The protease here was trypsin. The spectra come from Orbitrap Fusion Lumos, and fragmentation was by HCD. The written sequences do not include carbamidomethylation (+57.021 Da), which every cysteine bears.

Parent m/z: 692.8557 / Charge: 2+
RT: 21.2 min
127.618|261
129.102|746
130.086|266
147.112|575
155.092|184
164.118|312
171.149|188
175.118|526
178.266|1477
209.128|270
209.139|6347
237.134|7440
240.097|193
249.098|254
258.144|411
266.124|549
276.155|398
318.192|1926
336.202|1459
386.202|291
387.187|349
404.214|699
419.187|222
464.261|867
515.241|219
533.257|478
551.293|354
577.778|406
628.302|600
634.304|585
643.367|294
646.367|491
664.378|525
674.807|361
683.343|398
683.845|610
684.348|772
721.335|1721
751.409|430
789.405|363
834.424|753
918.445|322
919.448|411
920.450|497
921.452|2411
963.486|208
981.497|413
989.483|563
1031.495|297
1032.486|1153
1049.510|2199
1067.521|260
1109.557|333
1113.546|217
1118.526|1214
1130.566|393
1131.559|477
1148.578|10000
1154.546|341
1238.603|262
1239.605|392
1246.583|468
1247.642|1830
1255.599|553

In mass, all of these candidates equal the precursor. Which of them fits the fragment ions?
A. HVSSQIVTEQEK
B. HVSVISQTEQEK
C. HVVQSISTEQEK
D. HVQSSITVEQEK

Option C.

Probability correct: 99%
Labelled peaks: y1 = 147.112; y2 = 276.155; y3 = 404.214; y4 = 533.257; y5 = 634.304; y6 = 721.335; y7 = 834.424; y8 = 921.452; y9 = 1049.510; y10 = 1148.578; y11 = 1247.642; b2 = 237.134; b3 = 336.202; b4 = 464.261; b5 = 551.293; b6 = 664.378; b7 = 751.409; b9 = 981.497; b10 = 1109.557; b11 = 1238.603; y1-H2O = 129.102; y1-NH3 = 130.086; y2-H2O = 258.144; y3-H2O = 386.202; y3-NH3 = 387.187; y4-H2O = 515.241; y9-H2O = 1031.495; y9-NH3 = 1032.486; y10-H2O = 1130.566; y10-NH3 = 1131.559; b3-H2O = 318.192; b6-H2O = 646.367; b9-H2O = 963.486; a2 = 209.139; p-H2O²⁺ = 683.845; p-NH3²⁺ = 684.348; b11+i = 1239.605